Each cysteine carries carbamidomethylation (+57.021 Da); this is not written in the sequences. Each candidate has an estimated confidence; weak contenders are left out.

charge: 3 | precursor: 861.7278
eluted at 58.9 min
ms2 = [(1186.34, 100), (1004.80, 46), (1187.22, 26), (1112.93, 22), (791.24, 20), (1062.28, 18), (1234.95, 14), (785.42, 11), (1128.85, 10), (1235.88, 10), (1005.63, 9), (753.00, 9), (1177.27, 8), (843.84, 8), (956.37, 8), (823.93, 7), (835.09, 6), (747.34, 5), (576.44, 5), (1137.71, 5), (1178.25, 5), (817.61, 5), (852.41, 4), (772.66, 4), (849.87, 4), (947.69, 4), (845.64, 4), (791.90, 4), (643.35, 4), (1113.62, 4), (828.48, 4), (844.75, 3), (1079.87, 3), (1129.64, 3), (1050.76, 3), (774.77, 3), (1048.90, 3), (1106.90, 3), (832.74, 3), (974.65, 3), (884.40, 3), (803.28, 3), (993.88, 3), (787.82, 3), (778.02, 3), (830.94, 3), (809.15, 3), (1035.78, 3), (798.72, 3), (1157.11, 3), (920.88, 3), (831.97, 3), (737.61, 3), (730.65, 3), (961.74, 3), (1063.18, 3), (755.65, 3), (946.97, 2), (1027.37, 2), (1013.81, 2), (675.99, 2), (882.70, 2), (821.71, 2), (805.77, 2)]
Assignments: y5 643.35; y16^2 1004.80; y17^2 1062.28; y18^2 1112.93; y19^2 1186.34; y19^3 791.24; b5 576.44; b20^2 1234.95; y19-H2O^2 1177.27
Possible identities:
- LVFTDPFFDHDTNDFEEELRP (0.99)
PTMs: none
Molecular formula: C118H163N27O39
Theoretical neutral mass: 2582.1601 Da
Precursor mass error: +0.6 ppm
Share of listed intensity explained: 49%
Cleavages seen: 6 of 20
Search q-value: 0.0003
Source protein: Methylthioribose kinase (mtnK, O31663)
Peptide ends: one end was not made by the enzyme

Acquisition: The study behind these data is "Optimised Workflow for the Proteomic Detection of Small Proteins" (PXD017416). The sample under study is from Bacillus subtilis subsp. subtilis str. 168. Recorded for this sample: strain: 168 trp+; material: cells (intracellular proteins); extract: Arg-C digest; method: LTQ Orbitrap Elite, CID. MS2 fragmentation method: CID. Low-resolution MS/MS; allow 0.5 m/z on fragment masses.